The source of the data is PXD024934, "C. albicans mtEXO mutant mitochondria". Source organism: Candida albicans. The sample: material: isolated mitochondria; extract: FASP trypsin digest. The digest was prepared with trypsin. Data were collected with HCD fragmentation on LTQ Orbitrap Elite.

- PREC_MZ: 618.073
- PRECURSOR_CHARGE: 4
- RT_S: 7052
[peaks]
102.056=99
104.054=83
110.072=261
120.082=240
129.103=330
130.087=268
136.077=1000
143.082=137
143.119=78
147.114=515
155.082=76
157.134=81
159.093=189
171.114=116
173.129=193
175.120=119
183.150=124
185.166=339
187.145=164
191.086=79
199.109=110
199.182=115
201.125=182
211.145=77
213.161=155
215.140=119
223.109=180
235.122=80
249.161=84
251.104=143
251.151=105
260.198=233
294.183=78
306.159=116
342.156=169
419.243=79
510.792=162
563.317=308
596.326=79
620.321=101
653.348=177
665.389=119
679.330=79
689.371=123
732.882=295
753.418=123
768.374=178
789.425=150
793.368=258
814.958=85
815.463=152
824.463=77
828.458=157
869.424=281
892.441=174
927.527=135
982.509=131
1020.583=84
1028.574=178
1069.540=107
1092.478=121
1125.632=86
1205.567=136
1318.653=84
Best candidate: APHIMENVLSWGDREPTYIIK (0.99)
Mods: none
Bond coverage: 11 of 20
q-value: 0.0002
Order taken from the database: A1-H3, M5-E6, G12-Y18
Assignments: 102.056 E immonium; 104.054 M immonium; 110.072 H immonium; 129.103 y1-H2O; 130.087 y1-NH3; 136.077 Y immonium; 147.114 y1; 159.093 W immonium; 187.145 y3^2+; 260.198 y2; 306.159 b3; 419.243 b4; 596.326 y10^2+; 679.330 b6; 689.371 y11^2+; 732.882 y12^2+; 789.425 y13^2+; 793.368 b7; 892.441 b8